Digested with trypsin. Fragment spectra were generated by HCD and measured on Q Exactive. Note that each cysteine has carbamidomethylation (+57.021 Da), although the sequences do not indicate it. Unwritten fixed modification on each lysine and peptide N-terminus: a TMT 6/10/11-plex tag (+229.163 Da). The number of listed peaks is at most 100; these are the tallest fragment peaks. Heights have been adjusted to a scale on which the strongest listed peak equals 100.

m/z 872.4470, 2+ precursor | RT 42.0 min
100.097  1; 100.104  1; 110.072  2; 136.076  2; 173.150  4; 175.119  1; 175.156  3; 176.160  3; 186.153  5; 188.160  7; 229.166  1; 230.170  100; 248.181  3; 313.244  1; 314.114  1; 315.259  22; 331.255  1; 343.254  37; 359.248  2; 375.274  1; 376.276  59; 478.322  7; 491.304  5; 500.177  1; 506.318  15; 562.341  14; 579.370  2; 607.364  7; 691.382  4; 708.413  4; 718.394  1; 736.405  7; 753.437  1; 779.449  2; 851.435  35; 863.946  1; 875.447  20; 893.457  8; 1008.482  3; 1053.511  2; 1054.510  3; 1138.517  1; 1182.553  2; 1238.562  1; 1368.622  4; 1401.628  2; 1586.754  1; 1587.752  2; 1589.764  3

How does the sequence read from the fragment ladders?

The precursor appears at m/z 872.4470 with charge 2+; its neutral mass is 1742.879 Da.

y-ion ladder, read starting at the C-terminus, from H2O plus a proton (19.018):
y1 376.276: +357.258 = K(+229.16)
y2 491.304: +115.028 = D
y3 562.341: +71.037 = A
y4 691.382: +129.041 = E
y? 893.457: +202.075 = maybe A + M, or D + S; order not shown
y? 1008.482: +115.025 = D
y? 1401.628: +393.146 = a gap (residues unknown)
Going from the last y ion to the whole peptide (MH+): 342.26 = L/I with the terminal +229.16

b series, read from the N-terminus, starting from a proton (1.007):
b1 343.254: +342.247 = L/I with the terminal +229.16
b2 506.318: +163.064 = Y
b3 607.364: +101.046 = T
b4 736.405: +129.041 = E
b5 851.435: +115.030 = D
b? 1053.511: +202.076 = maybe A + M, or D + S, or T + T; order not shown
b? 1182.553: +129.042 = E
b? 1368.622: +186.069 = maybe W, or A + D, or E + G; order not shown
What is left from the last b ion to MH+ less water: 357.25 = K(+229.16)

These steps get as far as LYTED[gap 202.076]EADK, leaving the gaps open. L is written for L/I.

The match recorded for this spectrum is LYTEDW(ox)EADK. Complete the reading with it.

W(ox) accounts for the 202.076 gap (calc. 202.074).
The peptide's calculated mass is 1742.877 Da.

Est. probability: 90%
Peak annotations:
376.28 → y1 +K
491.30 → y2 +D
562.34 → y3 +A
691.38 → y4 +E
893.46 → y5 +W(ox)
1008.48 → y6 +D
1401.63 → y9 +YTE
343.25 → b1 +L
506.32 → b2 +Y
607.36 → b3 +T
736.41 → b4 +E
851.44 → b5 +D
1053.51 → b6 +W(ox)
1182.55 → b7 +E
1368.62 → b9 +AD
359.25 → y1-NH3
875.45 → y5-H2O
718.39 → b4-H2O
315.26 → a1
478.32 → a2
579.37 → a3
708.41 → a4
136.08 → imm Y
230.17 → tag ion
1054.51 → b6 iso1